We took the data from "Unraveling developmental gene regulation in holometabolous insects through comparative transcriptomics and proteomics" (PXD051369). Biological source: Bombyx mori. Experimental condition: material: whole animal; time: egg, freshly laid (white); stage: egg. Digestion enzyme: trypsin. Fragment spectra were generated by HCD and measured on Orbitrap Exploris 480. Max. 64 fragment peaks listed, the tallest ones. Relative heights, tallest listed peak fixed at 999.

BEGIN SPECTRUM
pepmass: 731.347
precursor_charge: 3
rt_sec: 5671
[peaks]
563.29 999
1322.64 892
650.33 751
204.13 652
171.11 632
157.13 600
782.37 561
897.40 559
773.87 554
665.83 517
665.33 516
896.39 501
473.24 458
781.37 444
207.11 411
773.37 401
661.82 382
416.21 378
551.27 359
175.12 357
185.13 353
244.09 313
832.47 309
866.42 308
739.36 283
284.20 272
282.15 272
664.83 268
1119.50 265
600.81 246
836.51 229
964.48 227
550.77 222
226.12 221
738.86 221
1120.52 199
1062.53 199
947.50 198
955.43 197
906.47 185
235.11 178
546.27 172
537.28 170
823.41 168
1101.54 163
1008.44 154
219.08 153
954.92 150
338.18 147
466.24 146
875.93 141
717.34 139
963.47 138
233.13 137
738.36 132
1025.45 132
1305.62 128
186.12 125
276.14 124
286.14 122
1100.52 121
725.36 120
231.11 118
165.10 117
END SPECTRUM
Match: GLLGDGNNEPYDDFRLPN(+0.98)GK (prob. 0.90)
Mods: deamidation on N18
Monoisotopic mass: 2191.0182 Da
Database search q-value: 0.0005
Observed mass: 2191.019 Da
Ions assigned:
204.13  y2
416.21  y4
832.47  y7
947.50  y8
1062.53  y9
1322.64  y11
661.82  y11(2+)
954.92  y17(2+)
171.11  b2
284.20  b3
186.12  y2-H2O
1305.62  y11-NH3
717.34  y12-H2O(2+)
955.43  y17(2+) M+1